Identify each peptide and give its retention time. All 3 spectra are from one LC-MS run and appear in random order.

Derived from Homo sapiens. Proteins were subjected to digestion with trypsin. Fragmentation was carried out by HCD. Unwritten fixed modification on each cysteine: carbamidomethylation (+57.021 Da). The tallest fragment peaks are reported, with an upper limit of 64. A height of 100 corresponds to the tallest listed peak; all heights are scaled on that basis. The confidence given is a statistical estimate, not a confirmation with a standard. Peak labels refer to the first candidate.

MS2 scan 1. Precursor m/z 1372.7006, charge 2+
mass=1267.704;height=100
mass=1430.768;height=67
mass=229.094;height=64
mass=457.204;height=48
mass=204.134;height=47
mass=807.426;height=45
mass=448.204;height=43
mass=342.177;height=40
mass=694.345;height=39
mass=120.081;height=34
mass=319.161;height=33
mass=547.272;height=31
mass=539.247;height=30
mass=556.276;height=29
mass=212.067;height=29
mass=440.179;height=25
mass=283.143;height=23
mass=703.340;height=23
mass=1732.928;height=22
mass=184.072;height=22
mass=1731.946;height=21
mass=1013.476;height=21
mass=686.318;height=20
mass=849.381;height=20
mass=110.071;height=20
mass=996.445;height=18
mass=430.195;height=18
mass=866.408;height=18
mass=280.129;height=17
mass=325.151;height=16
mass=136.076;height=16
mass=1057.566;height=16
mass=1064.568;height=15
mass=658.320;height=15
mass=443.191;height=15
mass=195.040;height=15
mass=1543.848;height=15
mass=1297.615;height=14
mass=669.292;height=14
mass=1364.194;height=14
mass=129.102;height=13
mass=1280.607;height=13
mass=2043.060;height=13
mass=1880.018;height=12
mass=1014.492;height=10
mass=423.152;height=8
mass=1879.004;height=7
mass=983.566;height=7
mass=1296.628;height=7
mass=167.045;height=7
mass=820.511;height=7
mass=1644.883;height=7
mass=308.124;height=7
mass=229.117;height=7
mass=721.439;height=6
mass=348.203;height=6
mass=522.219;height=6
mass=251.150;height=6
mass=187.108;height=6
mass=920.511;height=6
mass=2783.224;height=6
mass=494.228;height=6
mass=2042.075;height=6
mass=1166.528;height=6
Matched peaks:
m/z 110.071: Imm-H
m/z 120.081: Imm-F
m/z 129.102: y1-H2O
m/z 136.076: Imm-Y
m/z 187.108: y2-NH3
m/z 204.134: y2
m/z 212.067: b2-NH3
m/z 229.094: b2
m/z 229.117: internal-ID
m/z 251.150: internal-LH
m/z 319.161: y3
m/z 325.151: b3-NH3
m/z 342.177: b3
m/z 348.203: internal-PLH
m/z 430.195: y4-H2O
m/z 440.179: b4-NH3
m/z 448.204: y4
m/z 457.204: b4
m/z 539.247: b5-NH3
m/z 547.272: y5
m/z 556.276: b5
m/z 686.318: b6-NH3
m/z 694.345: y6
m/z 703.340: b6
m/z 721.439: internal-PLHILF
m/z 807.426: y7
m/z 849.381: b7-NH3
m/z 866.408: b7
m/z 920.511: y8
m/z 996.445: b8-NH3
m/z 1013.476: b8
m/z 1057.566: y9
m/z 1267.704: y11
m/z 1296.628: b11-H2O
m/z 1297.615: b11-NH3
m/z 1364.194: precursor-NH3^2
m/z 1430.768: y12
m/z 1543.848: y13
m/z 1644.883: y14
m/z 1731.946: y15
m/z 1879.004: y16
m/z 1880.018: y16 M+1
m/z 2042.075: y17
Best match: NNIDVFYFSTLYPLHILFVEDGK
Match confidence: 99%
RT (min): 61.0

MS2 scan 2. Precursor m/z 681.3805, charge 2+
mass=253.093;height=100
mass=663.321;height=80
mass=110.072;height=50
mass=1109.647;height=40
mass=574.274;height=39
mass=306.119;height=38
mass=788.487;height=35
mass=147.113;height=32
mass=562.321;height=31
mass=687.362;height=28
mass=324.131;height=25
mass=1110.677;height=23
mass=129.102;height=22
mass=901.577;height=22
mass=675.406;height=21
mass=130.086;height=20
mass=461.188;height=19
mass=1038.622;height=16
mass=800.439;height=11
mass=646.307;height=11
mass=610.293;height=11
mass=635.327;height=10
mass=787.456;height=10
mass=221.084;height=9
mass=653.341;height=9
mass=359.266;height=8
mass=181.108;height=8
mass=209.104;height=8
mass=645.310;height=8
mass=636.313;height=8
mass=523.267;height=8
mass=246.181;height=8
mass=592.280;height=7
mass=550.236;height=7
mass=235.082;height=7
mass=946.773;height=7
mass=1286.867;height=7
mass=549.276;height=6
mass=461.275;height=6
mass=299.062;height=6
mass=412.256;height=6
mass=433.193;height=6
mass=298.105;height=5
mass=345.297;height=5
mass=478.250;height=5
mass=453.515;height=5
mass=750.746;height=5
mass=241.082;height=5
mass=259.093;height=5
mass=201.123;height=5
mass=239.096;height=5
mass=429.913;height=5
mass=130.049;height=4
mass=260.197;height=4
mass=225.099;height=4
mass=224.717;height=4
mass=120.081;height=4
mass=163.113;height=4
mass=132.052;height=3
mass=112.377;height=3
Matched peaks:
m/z 110.072: Imm-H
m/z 129.102: y1-H2O
m/z 130.086: y1-NH3
m/z 147.113: y1
m/z 181.108: internal-AH-CO
m/z 201.123: internal-SI
m/z 209.104: internal-AH
m/z 225.099: a2
m/z 235.082: b2-H2O
m/z 253.093: b2
m/z 260.197: y2
m/z 306.119: b3-H2O
m/z 324.131: b3
m/z 433.193: a4
m/z 461.188: b4
m/z 461.275: y4
m/z 562.321: y5
m/z 574.274: b5
m/z 675.406: y6
m/z 687.362: b6
m/z 788.487: y7
m/z 800.439: b7
m/z 901.577: y8
m/z 1038.622: y9
Best match: HDAHLLITNSIK
Match confidence: 99%
RT (min): 31.5

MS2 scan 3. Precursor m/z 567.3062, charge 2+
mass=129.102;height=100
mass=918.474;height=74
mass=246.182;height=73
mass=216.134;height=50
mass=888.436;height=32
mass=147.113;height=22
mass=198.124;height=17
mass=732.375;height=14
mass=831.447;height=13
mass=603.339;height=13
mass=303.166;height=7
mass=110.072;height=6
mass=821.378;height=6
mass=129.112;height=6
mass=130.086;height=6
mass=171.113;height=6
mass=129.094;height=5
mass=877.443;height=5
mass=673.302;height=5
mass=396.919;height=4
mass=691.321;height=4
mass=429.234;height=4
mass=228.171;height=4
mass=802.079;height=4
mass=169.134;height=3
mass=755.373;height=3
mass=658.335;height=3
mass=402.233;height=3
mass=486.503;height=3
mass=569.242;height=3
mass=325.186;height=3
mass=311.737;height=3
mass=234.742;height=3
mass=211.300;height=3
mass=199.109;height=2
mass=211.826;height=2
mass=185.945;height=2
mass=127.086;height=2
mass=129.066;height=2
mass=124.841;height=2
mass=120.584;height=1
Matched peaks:
m/z 129.102: y1-H2O
m/z 130.086: y1-NH3
m/z 147.113: y1
m/z 198.124: b2-H2O
m/z 199.109: b2-NH3
m/z 216.134: b2
m/z 228.171: y2-H2O
m/z 246.182: y2
m/z 303.166: b3
m/z 402.233: b4
m/z 429.234: internal-SVEL
m/z 603.339: y5
m/z 732.375: y6
m/z 831.447: y7
m/z 888.436: b8
m/z 918.474: y8
Best match: SKSVELEDVK
Match confidence: 99%
RT (min): 24.4